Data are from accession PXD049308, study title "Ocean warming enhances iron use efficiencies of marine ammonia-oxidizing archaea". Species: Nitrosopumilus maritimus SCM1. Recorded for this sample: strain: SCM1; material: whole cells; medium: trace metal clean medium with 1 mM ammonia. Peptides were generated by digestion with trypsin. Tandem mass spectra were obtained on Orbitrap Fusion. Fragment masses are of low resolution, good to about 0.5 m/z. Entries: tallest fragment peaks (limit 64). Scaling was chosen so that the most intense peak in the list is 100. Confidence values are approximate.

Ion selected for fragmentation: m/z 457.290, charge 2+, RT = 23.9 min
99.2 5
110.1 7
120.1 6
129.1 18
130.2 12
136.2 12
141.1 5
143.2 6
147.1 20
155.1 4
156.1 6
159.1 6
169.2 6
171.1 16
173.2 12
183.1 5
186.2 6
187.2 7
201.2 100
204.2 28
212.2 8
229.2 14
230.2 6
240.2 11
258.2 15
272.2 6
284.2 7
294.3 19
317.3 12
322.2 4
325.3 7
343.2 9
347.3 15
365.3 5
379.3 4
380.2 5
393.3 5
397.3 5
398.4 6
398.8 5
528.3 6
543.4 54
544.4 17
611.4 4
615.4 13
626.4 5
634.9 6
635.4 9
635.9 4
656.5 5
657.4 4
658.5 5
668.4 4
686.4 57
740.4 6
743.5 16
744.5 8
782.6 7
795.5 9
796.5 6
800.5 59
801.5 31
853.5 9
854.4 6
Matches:
#1 IGSLPVSLK	99%
Mods: none; Calculated mass: 912.5644 Da; Explained intensity: 40%; Bonds covered: 6 of 8; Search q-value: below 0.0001; Protein: Glutamine synthetase (Nmar_1771, A9A3W7); Taxon: Nitrosopumilus maritimus; Precursor neutral mass: 912.565 Da
Peak labels:
| m/z | ion |
|---|---|
| 147.1 | y1 |
| 347.3 | y3 |
| 543.4 | y5 |
| 272.2 | y5++ |
| 656.5 | y6 |
| 743.5 | y7 |
| 800.5 | y8 |
| 171.1 | b2 |
| 258.2 | b3 |
| 129.1 | y1-H2O |
| 782.6 | y8-H2O |
| 240.2 | b3-H2O |
| 143.2 | a2 |
| 343.2 | a4 |
| 626.4 | a7 |
| 544.4 | y5 isotope |
| 744.5 | y7 isotope |
| 801.5 | y8 isotope |